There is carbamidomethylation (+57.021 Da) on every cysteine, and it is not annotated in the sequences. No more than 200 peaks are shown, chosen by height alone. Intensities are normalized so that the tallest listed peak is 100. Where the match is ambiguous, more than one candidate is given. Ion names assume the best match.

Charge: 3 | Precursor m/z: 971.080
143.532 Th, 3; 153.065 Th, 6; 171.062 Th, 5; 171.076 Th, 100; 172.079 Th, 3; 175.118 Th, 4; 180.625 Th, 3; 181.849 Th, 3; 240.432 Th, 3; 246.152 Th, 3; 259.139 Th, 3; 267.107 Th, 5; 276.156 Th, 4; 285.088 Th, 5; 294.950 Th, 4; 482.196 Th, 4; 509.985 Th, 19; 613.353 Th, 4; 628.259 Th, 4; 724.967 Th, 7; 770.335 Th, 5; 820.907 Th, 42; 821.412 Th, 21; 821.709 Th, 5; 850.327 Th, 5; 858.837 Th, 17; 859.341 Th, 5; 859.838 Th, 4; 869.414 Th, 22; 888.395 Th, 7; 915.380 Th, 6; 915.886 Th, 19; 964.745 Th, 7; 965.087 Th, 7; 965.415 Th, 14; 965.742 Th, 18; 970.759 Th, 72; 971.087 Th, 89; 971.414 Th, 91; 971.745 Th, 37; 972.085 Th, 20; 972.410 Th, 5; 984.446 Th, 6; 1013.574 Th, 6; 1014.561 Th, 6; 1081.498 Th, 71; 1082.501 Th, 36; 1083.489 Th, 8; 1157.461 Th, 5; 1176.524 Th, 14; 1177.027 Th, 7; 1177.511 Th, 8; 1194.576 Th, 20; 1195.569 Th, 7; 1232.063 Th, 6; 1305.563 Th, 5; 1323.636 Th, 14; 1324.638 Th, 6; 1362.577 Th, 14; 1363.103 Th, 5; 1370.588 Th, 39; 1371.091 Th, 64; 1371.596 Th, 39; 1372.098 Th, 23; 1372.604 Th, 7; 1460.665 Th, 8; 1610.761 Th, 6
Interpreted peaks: [(175.118, "y1+"), (770.335, "y6+"), (869.414, "y7+"), (984.446, "y8+"), (1081.498, "y9+"), (1194.576, "y10+"), (1323.636, "y11+"), (1460.665, "y12+"), (888.395, "y15++"), (1176.524, "y20++"), (1370.588, "y23++"), (915.886, "b15++"), (259.139, "y2-NH3+"), (1232.063, "y21-NH3++"), (285.088, "b2-H2O+"), (850.327, "b14-H2O++"), (965.415, "parent-NH3+++"), (267.107, "int(HE)"), (965.742, "parent-NH3+++ 13C"), (1082.501, "y9+ 13C"), (1177.027, "y20++ 13C"), (1195.569, "y10+ 13C"), (1324.638, "y11+ 13C"), (1371.091, "y23++ 13C"), (1371.596, "y23++ 13C2"), (1372.098, "y23++ 13C3")]
Peptide: [Acetyl]-EMEQSMNMLNSNHELPDVSEFMTR
Estimated confidence: 0.90
Formula: C119H187N33O44S4
Calculated mass: 2910.2293 Da
Intensity explained: 41%
Backbone bonds with an ion: 11 of 23
Organism: Homo sapiens

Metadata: The sample was prepared from Homo sapiens. Peptides were generated by digestion with trypsin. Which fragmentation method? HCD.